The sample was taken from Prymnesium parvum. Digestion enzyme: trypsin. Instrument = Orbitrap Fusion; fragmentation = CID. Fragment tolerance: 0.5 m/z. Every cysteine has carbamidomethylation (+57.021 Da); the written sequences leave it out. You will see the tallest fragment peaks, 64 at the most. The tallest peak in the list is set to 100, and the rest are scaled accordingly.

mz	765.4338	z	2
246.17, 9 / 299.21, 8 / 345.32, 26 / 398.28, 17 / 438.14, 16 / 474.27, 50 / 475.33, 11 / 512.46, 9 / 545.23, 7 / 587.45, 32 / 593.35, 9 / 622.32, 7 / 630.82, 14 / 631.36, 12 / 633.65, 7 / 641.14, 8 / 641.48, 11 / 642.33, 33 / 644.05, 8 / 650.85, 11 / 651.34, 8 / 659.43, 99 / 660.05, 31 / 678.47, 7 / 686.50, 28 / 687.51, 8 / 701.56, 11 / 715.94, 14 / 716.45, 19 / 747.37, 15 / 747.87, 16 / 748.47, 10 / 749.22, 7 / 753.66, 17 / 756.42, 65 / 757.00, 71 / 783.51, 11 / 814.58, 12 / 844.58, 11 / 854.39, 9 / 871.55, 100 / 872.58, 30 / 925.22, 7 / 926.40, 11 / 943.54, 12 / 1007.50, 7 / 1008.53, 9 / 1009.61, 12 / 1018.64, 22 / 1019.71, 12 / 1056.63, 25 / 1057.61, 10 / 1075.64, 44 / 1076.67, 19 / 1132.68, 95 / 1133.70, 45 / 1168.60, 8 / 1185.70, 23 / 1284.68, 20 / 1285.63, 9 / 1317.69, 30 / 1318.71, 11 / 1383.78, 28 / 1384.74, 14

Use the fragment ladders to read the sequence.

A neutral mass of 1528.853 Da follows from the precursor at m/z 765.4338 with charge 2+.

y series, C-terminal end first, starting from the mass of water plus a proton (19.018):
y2 246.17: +227.15 = perhaps A + R, or K/Q + V, or L/I + N (order unknown)
y3 345.32: +99.15 = V
y4 474.27: +128.95 = E
y5 587.45: +113.18 = L/I
y6 686.50: +99.05 = V
y7 814.58: +128.08 = K/Q
y8 871.55: +56.97 = G
y9 1018.64: +147.09 = F
y10 1075.64: +57.00 = G
y11 1132.68: +57.04 = G
y13 1317.69: +185.01 = perhaps A + N, or G + K/Q (order unknown)
Going from the last y ion to the whole peptide (MH+): 212.17 = perhaps D + P, or L/I + V (order unknown)

Here is the b series, read from the N-terminus and starting from a proton (1.007):
b? 398.28: +397.27 = unidentified residues
b? 512.46: +114.18 = tentatively N, or G + G
b? 659.43: +146.97 = F
b? 716.45: +57.02 = G
b? 844.58: +128.13 = K/Q
b? 943.54: +98.96 = V
b? 1056.63: +113.09 = L/I
b? 1185.70: +129.07 = E
b? 1284.68: +98.98 = V
b? 1383.78: +99.10 = V
Remaining mass between the last b ion and MH+ - H2O: 128.07 = K/Q

That gives <gap 212.17><gap 185.01>GGFG(K/Q)VLEVV(K/Q); these steps do not settle the rest. I and L are not distinguished.

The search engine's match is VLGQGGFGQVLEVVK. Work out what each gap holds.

- VL: calculated 212.152, observed 212.17
- GQ: calculated 185.080, observed 185.01
Total: 1528.861 Da calculated, 1528.853 Da from the precursor.

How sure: secure, 99%
Interpreted peaks: 871.55 -> y8; 659.43 -> b7; 1132.68 -> y11; 756.42 -> prec-H2O++; 474.27 -> y4; 1133.70 -> y11 isotope; 1075.64 -> y10; 642.33 -> b7-NH3; 587.45 -> y5; 872.58 -> y8 isotope; 1317.69 -> y13; 686.50 -> y6; 1383.78 -> b14; 345.32 -> y3; 1056.63 -> b11; 1185.70 -> b12; 1018.64 -> y9; 1284.68 -> b13; 1076.67 -> y10 isotope; 716.45 -> b8; 398.28 -> b4; 1384.74 -> b14 isotope; 630.82 -> y12++; 715.94 -> y14++; 814.58 -> y7; 1019.71 -> y9 isotope; 943.54 -> b10; 475.33 -> y4 isotope; 641.48 -> b7-H2O; 1318.71 -> y13 isotope; 844.58 -> b9; 512.46 -> b6; 246.17 -> y2; 1285.63 -> b13 isotope; 1168.60 -> b12-NH3; 687.51 -> y6 isotope